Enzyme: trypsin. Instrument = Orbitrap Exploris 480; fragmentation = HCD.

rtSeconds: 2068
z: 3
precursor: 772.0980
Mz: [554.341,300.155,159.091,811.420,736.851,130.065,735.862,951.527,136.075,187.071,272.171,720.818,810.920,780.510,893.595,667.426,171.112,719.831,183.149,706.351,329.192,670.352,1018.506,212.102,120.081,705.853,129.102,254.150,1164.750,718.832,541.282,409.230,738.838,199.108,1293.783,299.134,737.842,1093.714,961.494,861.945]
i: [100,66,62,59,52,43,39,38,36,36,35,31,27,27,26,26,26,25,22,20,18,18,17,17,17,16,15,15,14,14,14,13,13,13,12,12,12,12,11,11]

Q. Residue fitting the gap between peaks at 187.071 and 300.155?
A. They sit 113.084 apart, and that matches leucine or isoleucine (L/I) (residue mass 113.084).

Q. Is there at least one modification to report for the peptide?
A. No modification to report.

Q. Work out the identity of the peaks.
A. 329.192 (y3 +PGR) | 554.341 (y5 +PK) | 667.426 (y6 +I) | 780.510 (y7 +L) | 893.595 (y8 +I) | 1093.714 (y10 +SI) | 1164.750 (y11 +A) | 1293.783 (y12 +E) | 951.527 (y17^2) | 187.071 (b2 +EG) | 300.155 (b3 +I) | 299.134 (internal PNS) | 120.081 (imm. F) | 136.075 (imm. Y)

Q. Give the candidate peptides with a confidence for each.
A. EGILPNSFYEASIILIPKPGR, very strong

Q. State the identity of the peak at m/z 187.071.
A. Peak at m/z 187.071, assigned b2: the first 2 residues (EG), charge 1+.

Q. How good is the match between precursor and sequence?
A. With a calculated m/z of 772.0984, the error comes to -0.5 ppm.

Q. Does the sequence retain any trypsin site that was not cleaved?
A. Zero.

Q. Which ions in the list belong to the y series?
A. y3, y5, y6, y7, y8, y10, y11, y12 and y17.